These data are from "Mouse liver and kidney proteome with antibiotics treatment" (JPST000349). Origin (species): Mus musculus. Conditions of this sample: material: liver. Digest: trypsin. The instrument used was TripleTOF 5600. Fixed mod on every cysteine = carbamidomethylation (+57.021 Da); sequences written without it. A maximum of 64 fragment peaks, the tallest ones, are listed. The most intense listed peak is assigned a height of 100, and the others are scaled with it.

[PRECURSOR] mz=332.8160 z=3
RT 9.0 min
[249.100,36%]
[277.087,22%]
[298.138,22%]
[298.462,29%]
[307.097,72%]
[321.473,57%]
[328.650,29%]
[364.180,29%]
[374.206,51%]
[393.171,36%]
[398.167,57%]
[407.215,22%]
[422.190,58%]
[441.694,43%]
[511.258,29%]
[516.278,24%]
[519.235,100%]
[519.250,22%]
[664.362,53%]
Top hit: NPEHPSCR (prob. 0.99)
Modifications: only the fixed ones
Molecular formula: C39H61N15O14S
Mass error: +1.9 ppm
Share of listed intensity explained: 26%
Backbone bonds with an ion: 4 of 7
Protein: ADP-ribosyl cyclase/cyclic ADP-ribose hydrolase 1 (Cd38, P56528)
Taxon: Mus musculus
Observed mass: 995.426 Da
Stretches of unproven order: P5-R8
Peak labels:
519.24,y4
328.65,y5²⁺
393.17,y6²⁺
441.69,y7²⁺